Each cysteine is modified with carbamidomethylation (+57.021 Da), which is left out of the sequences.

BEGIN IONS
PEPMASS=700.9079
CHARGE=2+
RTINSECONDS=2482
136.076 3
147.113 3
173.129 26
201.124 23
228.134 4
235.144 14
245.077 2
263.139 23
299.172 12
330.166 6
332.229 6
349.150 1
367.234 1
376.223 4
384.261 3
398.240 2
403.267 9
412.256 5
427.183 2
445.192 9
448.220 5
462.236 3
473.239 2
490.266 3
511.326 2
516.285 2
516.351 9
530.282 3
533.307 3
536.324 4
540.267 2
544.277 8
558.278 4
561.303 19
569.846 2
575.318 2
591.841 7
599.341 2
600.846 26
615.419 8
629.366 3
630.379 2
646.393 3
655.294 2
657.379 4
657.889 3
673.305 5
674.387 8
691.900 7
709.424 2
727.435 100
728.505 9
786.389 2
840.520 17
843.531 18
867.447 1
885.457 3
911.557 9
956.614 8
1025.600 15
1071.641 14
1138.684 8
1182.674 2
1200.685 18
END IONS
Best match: SLEDLDLVIAGKK
How sure: probable, 90%
Alternatives: none close
Monoisotopic mass: 1399.7922 Da
Precursor error: +6.4 ppm
Backbone bonds with an ion: 10 of 12
Neutral mass: 1399.801 Da
Order not shown by the fragments: S1-L2, G11-K12
Marked peaks:
600.846 → y11++
173.129 → a2
201.124 → b2
1200.685 → y11
843.531 → y8
1071.641 → y10
445.192 → b4
728.505 → y7
516.351 → y5
403.267 → y4
615.419 → y6
956.614 → y9
591.841 → y11-H2O++
691.900 → precursor-H2O++
330.166 → b3
332.229 → y3
673.305 → b6
558.278 → b5
536.324 → y10++
530.282 → a5
885.457 → b8
147.113 → y1
786.389 → b7
540.267 → b5-H2O
427.183 → b4-H2O
1182.674 → y11-H2O
655.294 → b6-H2O
245.077 → internal ED
867.447 → b8-H2O
Looks chimeric with: YVINAIPPTLTAK (2+, m/z 700.91): b2 263.139, b3 376.223, b4 490.266, b5 561.303, y6 630.379, b6 674.387, y7 727.435, y8 840.520, y9 911.557, y10 1025.600, y11 1138.684

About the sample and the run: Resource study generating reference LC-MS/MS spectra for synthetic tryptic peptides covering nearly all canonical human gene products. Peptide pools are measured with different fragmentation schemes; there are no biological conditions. The data were collected using HCD fragmentation. These are synthetic peptides, not a digest.